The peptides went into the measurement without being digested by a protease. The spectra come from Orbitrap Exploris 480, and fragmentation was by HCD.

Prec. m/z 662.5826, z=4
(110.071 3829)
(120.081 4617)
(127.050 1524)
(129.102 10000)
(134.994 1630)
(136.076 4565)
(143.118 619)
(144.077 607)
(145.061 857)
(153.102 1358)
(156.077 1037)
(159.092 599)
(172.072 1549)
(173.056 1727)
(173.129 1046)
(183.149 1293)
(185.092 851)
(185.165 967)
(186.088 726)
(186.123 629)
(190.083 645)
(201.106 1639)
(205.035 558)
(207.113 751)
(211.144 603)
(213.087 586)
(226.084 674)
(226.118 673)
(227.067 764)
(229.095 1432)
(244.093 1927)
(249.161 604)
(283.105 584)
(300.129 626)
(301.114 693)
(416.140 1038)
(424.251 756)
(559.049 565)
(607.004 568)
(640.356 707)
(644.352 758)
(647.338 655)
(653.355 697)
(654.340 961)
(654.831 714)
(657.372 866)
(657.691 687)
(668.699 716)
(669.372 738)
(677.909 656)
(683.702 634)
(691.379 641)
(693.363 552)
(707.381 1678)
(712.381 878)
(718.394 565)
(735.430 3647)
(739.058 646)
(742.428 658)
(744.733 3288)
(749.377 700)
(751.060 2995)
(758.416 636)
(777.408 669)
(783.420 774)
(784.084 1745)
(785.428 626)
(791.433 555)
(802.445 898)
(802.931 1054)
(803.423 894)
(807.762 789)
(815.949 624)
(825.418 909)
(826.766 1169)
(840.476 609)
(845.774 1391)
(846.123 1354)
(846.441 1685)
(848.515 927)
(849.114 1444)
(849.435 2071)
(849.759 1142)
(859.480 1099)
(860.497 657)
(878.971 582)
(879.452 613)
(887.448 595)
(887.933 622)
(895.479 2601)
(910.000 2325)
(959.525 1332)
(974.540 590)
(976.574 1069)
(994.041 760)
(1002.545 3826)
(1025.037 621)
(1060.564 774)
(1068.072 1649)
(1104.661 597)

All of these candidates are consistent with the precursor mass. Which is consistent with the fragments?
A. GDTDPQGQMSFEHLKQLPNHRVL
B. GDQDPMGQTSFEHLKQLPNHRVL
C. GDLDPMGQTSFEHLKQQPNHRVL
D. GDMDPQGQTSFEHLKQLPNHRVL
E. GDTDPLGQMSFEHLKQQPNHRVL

Selected: B, GDQDPMGQTSFEHLKQLPNHRVL.

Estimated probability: 0.99
Ions assigned: 120.08 = immonium F | 110.07 = immonium H | 1002.55 = y17 2+ | 735.43 = y6 | 744.73 = y19 3+ | 910.00 = y15 2+ | 173.06 = b2 | 1068.07 = y18 2+ | 959.53 = y8-NH3 | 859.48 = y14 2+ | 976.57 = y8 | 416.14 = b4 | 848.52 = y7 | 712.38 = y18 3+ | 145.06 = a2 | 994.04 = y17-NH3 2+ | 668.70 = y17 3+ | 301.11 = b3 | 742.43 = y12 2+ | 677.91 = y11 2+ | 815.95 = y13 2+ | 1104.66 = y9 | 283.11 = b3-H2O | 607.00 = y15 3+ | 718.39 = y6-NH3